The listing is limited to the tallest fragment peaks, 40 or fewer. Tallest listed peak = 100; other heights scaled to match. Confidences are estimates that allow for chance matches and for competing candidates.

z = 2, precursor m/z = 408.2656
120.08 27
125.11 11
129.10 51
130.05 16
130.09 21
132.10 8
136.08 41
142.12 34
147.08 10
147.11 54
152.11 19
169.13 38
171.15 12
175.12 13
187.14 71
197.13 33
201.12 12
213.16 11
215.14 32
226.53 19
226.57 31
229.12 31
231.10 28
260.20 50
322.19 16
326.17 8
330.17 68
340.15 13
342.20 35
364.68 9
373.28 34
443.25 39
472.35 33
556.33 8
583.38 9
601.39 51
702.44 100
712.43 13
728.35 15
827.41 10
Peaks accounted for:
y1 +K: 147.11
y2 +I: 260.20
y3 +L: 373.28
y4 +V: 472.35
y5 +E: 601.39
y6 +T: 702.44
b2 +LT: 215.14
b4 +EV: 443.25
b5 +L: 556.33
y1-H2O: 129.10
y1-NH3: 130.09
y5-H2O: 583.38
b2-H2O: 197.13
b3-H2O: 326.17
a2: 187.14
int(EV-CO): 201.12
int(VL): 213.16
int(EV): 229.12
int(TE): 231.10
int(TEV): 330.17
int(EVL): 342.20
Ranking:
  LTEVLIK, probability 0.99
Chemical formula: C38H70N8O11
Share of listed intensity explained: 69%
Bond coverage: 6 of 6
Source protein: Bifunctional UDP-sugar hydrolase/5'-nucleotidase (CBS1_01430, A0ABX5QQ00)
Protein positions: 434-440
Organism: Fervidobacterium changbaicum
Neutral mass: 814.517 Da

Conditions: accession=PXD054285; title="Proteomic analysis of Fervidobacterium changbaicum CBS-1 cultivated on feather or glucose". Taxon: Fervidobacterium changbaicum. Recorded for this sample: strain: CBS-1; genome: CP026721. Proteins were subjected to digestion with trypsin. MS instrument: Orbitrap Exploris 480.